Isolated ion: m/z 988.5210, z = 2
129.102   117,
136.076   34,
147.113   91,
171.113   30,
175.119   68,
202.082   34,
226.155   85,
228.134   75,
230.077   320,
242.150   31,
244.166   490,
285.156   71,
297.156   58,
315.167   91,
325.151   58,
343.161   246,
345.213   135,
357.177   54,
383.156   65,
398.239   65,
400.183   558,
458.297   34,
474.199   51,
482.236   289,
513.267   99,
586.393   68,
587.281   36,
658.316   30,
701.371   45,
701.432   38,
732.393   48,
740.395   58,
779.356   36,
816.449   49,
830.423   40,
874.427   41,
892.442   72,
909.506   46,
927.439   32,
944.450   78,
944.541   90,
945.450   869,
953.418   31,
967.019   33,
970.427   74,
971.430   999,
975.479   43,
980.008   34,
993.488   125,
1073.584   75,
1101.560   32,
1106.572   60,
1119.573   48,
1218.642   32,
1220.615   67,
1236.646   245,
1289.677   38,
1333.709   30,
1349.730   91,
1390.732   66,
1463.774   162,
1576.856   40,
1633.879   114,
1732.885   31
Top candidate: (+43.01)-DALGLNIYEKDDKLTPK
Match probability: 0.99
Runners-up: -
Chemical formula: C87H142N22O30 | Monoisotopic mass: 1975.0262 Da | Precursor error: +0.6 ppm | Bonds covered: 15 of 16 | Protein match: Ezrin (EZR, P15311) | Location: 221-237 | Species: Homo sapiens | Order not shown by the fragments: none
Assignments:
- y1, 147.113
- y2, 244.166
- y3, 345.213
- y4, 458.297
- y5, 586.393
- y7, 816.449
- y8, 944.541
- y9, 1073.584
- y10, 1236.646
- y11, 1349.730
- y12, 1463.774
- y12 2+, 732.393
- y13, 1576.856
- y14, 1633.879
- y16 2+, 909.506
- b2, 230.077
- b3, 343.161
- b4, 400.183
- b5, 513.267
- b7, 740.395
- b15, 1732.885
- y1-H2O, 129.102
- y2-H2O, 226.155
- y10-H2O, 1218.642
- b3-H2O, 325.151
- a2, 202.082
- a3, 315.167
- p-NH3 2+, 980.008
- int(LG), 171.113
- int(LN), 228.134
- int(ALG), 242.150
- int(GLN), 285.156
- int(LGLN), 398.239
- immonium Y, 136.076

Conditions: Organism: Homo sapiens. Sample conditions: clinical group: histologically normal; time: adult; material: natural killer cells; extract: basic reversed-phase peptide fractionation; method: basic reversed-phase fractionation, LTQ Orbitrap Elite; fraction: 12. Fragmentation was carried out by HCD.